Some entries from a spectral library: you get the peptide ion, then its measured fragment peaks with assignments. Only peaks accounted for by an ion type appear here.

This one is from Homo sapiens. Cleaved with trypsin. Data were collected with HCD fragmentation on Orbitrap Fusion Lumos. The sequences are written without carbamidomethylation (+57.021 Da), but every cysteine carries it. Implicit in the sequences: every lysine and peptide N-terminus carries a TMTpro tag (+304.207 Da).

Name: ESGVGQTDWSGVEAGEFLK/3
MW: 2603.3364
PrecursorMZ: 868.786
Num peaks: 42
120.081 5 immonium F
159.092 47 immonium W
186.087 7 GQ internal
187.071 9 GE internal
229.118 4 VE internal
244.129 4 SGV internal
258.109 5 EAG internal
274.119 6 WS internal
305.215 7 cleaved tag
373.172 4 SGVE internal
402.162 6 GQTD internal
434.258 15 b1
451.321 100 y1
521.290 8 b2
564.405 60 y2
578.311 18 b3
649.385 9 a4
677.380 59 b4
711.473 47 y3
734.401 15 b5
834.465 5 a6
840.515 14 y4
862.459 36 b6
879.526 4 y5-H2O
897.536 49 y5
963.506 18 b7
968.573 24 y6
1060.522 4 b8-H2O
1061.514 4 b8-NH3
1078.533 85 b8
1097.615 22 y7
1236.617 5 a9
1253.705 7 y9
1264.612 18 b9
1333.632 4 b10-H2O
1340.737 4 y10
1341.740 5 y10 isotope
1351.644 12 b10
1390.655 4 b11-H2O
1408.664 13 b11
1507.731 8 b12
1508.735 9 b12 isotope
ID confidence: almost certain, 99%

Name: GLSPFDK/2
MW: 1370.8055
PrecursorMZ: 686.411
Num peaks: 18
120.081 13 immonium F
305.214 25 cleaved tag
362.236 25 b1
447.325 17 a2
451.320 100 y1
475.320 32 b2
534.358 11 a3
544.342 6 b3-H2O
562.352 63 b3
566.347 16 y2
677.406 10 parent-H2O++
713.415 6 y3
778.480 6 a5
806.473 14 b5
810.469 94 y4
897.501 32 y5
921.501 59 b6
1010.585 8 y6
ID confidence: almost certain, 99%